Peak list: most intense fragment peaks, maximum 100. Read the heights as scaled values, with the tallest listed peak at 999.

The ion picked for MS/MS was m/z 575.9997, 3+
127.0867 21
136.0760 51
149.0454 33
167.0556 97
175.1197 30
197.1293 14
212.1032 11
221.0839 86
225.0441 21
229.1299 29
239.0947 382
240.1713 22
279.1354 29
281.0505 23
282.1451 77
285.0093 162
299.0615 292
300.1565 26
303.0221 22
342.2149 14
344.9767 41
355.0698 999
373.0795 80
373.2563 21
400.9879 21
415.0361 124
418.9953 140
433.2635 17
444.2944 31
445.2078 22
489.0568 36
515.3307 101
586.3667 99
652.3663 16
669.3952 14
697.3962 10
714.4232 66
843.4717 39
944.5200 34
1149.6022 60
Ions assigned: 175.1197 -> y1, 373.2563 -> y3, 444.2944 -> y4, 515.3307 -> y5, 586.3667 -> y6, 714.4232 -> y7, 843.4717 -> y8, 944.5200 -> y9, 229.1299 -> b2, 342.2149 -> b3, 669.3952 -> b6, 697.3962 -> y7-NH3, 212.1032 -> b2-NH3, 652.3663 -> b6-NH3, 433.2635 -> b8-H2O++
Call: GK(carb)IVDLLTEQAAAVVR
Assignment confidence: weak, 45%
Other candidates: (carb)-GKIVDLLTEQAAAVVR - weak, 40%
The site of the modification is ambiguous.
From protein: Adenylosuccinate synthetase (purA, Q9HUM6)
Protein positions: 18-33
Taxon: Pseudomonas aeruginosa

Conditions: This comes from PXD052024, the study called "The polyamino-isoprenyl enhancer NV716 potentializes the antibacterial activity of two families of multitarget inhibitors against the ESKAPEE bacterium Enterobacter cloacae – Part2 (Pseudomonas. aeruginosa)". organism=Pseudomonas aeruginosa BWHPSA046. Sample conditions: strain: PAO1; material: total cell lysate; extract: streptavidin enrichment of desthiobiotin-clicked proteins. Digest: trypsin. Note that the instrument was Q Exactive Plus. Fragments with a clear isotope pattern were recalculated as singly charged ions.